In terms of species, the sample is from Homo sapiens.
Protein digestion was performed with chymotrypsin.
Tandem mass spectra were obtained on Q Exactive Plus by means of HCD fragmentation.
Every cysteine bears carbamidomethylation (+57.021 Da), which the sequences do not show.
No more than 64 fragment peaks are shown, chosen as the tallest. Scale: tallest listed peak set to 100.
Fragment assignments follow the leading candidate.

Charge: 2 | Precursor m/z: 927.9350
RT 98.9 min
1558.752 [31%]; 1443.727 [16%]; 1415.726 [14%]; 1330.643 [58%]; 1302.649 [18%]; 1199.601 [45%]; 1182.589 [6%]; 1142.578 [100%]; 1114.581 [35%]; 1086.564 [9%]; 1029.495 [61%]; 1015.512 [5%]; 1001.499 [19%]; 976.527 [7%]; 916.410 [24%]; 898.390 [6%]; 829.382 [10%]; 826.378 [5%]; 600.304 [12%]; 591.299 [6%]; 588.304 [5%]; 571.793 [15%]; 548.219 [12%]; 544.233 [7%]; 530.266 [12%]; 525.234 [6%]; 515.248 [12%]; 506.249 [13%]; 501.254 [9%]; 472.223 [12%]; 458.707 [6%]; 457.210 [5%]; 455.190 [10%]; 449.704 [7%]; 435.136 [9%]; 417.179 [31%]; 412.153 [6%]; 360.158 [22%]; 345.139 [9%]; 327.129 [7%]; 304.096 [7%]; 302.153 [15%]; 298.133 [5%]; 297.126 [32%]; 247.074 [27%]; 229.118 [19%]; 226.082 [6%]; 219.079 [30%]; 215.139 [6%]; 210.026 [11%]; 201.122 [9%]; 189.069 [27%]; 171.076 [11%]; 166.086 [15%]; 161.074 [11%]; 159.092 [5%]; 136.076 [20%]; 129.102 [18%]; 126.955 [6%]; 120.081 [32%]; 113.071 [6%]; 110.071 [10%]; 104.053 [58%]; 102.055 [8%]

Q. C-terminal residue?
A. It is phenylalanine (F).

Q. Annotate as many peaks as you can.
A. 166.086 y1 +F, 297.126 y2 +M, 412.153 y3 +D, 525.234 y4 +I, 826.378 y7 +IGM, 1182.589 y10 +RSI, 345.139 b3 +(+42.01)-SNT, 544.233 b5 +QA, 829.382 b7 +ER, 916.410 b8 +S, 458.707 b8^2+, 1029.495 b9 +I, 515.248 b9^2+, 1142.578 b10 +I, 571.793 b10^2+, 1199.601 b11 +G, 600.304 b11^2+, 1330.643 b12 +M, 1443.727 b13 +I, 1558.752 b14 +D, 226.082 b2-18, 327.129 b3-18, 455.190 b4-18, 898.390 b8-18, 449.704 b8-18^2+, 506.249 b9-18^2+, 591.299 b11-18^2+, 102.055 a1, 1001.499 a9, 1114.581 a10, 1302.649 a12, 1415.726 a13, 161.074 int GM-28, 189.069 int GM, 201.122 int SI, 219.079 int DM-28, 229.118 int ID, 247.074 int DM, 302.153 int IGM, 360.158 int MID, 417.179 int GMID, 104.053 imm. M, 120.081 imm. F

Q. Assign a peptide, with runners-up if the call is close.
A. (+42.01)-SNTQAERSIIGMIDMF
Est. probability: 99%
Could also be: none

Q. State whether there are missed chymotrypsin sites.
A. None.

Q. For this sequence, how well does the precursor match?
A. Against the calculated m/z of 927.9399, the error is -5.2 ppm.

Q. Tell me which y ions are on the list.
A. y1, y2, y3, y4, y7 and y10.